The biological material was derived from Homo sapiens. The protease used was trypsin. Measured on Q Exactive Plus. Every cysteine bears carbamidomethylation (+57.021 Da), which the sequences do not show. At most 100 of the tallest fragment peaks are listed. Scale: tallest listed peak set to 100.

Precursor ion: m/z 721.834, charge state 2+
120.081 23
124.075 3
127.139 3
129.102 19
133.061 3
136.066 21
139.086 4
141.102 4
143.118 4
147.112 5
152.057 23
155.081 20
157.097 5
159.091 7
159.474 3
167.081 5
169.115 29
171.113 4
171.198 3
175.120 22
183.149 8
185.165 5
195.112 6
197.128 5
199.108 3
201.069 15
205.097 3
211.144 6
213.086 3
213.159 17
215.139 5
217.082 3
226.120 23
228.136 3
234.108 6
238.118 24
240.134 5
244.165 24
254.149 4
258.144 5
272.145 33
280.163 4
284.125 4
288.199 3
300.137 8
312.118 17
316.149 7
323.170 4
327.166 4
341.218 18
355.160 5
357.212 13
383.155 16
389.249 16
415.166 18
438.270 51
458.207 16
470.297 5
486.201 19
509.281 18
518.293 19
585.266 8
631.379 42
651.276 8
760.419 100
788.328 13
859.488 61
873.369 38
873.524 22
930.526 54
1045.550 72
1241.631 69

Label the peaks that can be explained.
y1 +R 175.120 | y2 +L 288.199 | y3 +T 389.249 | y4 +E 518.293 | y5 +I 631.379 | y6 +E 760.419 | y7 +V 859.488 | y8 +A 930.526 | y9 +D 1045.550 | b2-H3PO4 201.069 | b3-H3PO4 300.137 | b4-H3PO4 415.166 | b5-H3PO4 486.201 | b6-H3PO4 585.266

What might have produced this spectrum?
MS(ph)VDAVEIETLR, very high, 99%

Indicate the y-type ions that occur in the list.
y1, y2, y3, y4, y5, y6, y7, y8 and y9.